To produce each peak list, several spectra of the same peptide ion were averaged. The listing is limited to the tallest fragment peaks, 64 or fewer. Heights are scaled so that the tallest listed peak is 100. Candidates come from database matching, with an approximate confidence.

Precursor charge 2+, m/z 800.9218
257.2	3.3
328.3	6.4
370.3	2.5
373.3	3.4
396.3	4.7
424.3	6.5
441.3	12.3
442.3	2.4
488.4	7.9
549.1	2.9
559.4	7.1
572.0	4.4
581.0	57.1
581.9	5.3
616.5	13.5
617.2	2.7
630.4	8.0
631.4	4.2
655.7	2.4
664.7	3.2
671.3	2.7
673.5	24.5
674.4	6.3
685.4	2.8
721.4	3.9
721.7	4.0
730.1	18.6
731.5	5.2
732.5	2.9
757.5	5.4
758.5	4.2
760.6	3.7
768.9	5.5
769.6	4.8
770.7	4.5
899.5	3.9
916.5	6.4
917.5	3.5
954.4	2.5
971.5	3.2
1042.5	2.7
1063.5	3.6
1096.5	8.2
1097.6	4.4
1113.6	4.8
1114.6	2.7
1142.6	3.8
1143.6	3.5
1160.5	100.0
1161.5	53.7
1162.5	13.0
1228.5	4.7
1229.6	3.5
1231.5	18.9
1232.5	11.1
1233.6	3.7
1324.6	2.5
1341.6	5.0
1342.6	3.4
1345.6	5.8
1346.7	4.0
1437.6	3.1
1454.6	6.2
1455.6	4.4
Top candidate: AAINAPM(ox)QGTAADIIK, high
From protein: DNA polymerase I (polA, P00582)
Organism: Escherichia coli
Ions assigned:
1160.5	y11
581.0	y11^2
1161.5	y11 M+1
673.5	y13^2
1231.5	y12
730.1	y14^2
616.5	y12^2
441.3	b5
1232.5	y12 M+1
1096.5	b12-NH3
630.4	y6
488.4	y4
559.4	y5
424.3	b5-NH3
916.5	y9
1454.6	b15
1345.6	y13
731.5	y7
1341.6	b14
1113.6	b12
1228.5	b13
1097.6	b12-NH3 M+1
1455.6	b15 M+1
631.4	y6 M+1
1346.7	y13 M+1
899.5	y9-NH3
1142.6	y11-H2O
1063.5	y10
917.5	y9 M+1
1229.6	b13 M+1
1342.6	b14 M+1
373.3	y3
971.5	b10
1437.6	b15-NH3
732.5	y7 M+1
685.4	b7
1114.6	b12 M+1
1042.5	b11
1324.6	b14-NH3
370.3	b4
954.4	b10-NH3
442.3	b5 M+1

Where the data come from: The origin of the sample is Escherichia coli. How were the ions fragmented? By CID. Fragment tolerance: 0.5 m/z.